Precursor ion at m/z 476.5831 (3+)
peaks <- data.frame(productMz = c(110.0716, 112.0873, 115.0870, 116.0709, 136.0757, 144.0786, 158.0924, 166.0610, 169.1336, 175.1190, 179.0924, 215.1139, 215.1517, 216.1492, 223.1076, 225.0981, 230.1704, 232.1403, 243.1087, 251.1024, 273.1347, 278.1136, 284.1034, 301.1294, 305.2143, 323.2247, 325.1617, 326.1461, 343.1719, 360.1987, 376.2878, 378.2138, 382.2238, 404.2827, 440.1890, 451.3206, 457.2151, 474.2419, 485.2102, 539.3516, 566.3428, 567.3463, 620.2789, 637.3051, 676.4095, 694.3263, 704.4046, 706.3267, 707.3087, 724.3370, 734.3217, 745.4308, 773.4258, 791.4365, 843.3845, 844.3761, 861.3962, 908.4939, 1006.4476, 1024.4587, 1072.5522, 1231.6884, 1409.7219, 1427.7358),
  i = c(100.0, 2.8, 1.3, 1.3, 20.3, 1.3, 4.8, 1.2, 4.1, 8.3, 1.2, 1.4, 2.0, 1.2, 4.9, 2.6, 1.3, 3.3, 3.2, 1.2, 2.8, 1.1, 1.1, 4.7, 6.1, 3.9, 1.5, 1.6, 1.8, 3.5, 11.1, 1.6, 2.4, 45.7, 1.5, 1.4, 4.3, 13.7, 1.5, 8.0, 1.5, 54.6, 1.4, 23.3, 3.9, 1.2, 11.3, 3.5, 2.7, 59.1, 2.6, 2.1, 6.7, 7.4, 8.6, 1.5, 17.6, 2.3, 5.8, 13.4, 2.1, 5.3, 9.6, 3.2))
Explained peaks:
m/z 110.0716: H immonium
m/z 112.0873: R-NH3 immonium
m/z 136.0757: Y immonium
m/z 158.0924: y1-NH3
m/z 175.1190: y1
m/z 215.1139: y2-NH3
m/z 223.1076: internal-SY-CO
m/z 225.0981: internal-HS
m/z 232.1403: y2
m/z 243.1087: internal-NQ
m/z 251.1024: internal-SY
m/z 273.1347: internal-YH-CO
m/z 278.1136: internal-YN
m/z 301.1294: internal-YH
m/z 305.2143: tag ion
m/z 343.1719: y3-NH3
m/z 360.1987: y3
m/z 376.2878: a1
m/z 404.2827: b1
m/z 457.2151: y4-NH3
m/z 474.2419: y4
m/z 539.3516: a2
m/z 567.3463: b2
m/z 620.2789: y5-NH3
m/z 637.3051: y5
m/z 676.4095: a3
m/z 704.4046: b3
m/z 706.3267: y6-H2O
m/z 707.3087: y6-NH3
m/z 724.3370: y6
m/z 773.4258: b4-H2O
m/z 791.4365: b4
m/z 843.3845: y7-H2O
m/z 844.3761: y7-NH3
m/z 861.3962: y7
m/z 1006.4476: y8-H2O
m/z 1024.4587: y8
m/z 1427.7358: precursor
Ranking:
  [TMTpro]-VYHSYNQGR (confident)
PTMs: a TMTpro tag on the N-terminus; Formula: C57[13C]7H95N17[15N]2O18; Calculated mass: 1426.7278 Da; Precursor mass error: -0.2 ppm; Share of listed intensity explained: 89%; Backbone bonds with an ion: 8 of 8; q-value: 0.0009; Neutral mass: 1426.727 Da

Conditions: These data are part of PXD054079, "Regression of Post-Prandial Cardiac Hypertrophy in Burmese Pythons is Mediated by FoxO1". Biological source: Python bivittatus. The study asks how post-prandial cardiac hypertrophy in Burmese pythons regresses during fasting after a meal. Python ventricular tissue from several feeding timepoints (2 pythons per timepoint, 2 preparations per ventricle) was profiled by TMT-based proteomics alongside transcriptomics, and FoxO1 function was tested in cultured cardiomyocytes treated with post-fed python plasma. Sample details: material: heart ventricle tissue; mixed: pooled feeding timepoints (TMT multiplex). Proteins were digested with trypsin. The mass spectrometer used for acquisition was Q Exactive HF-X. Note that fragments of known charge are reported as if singly charged.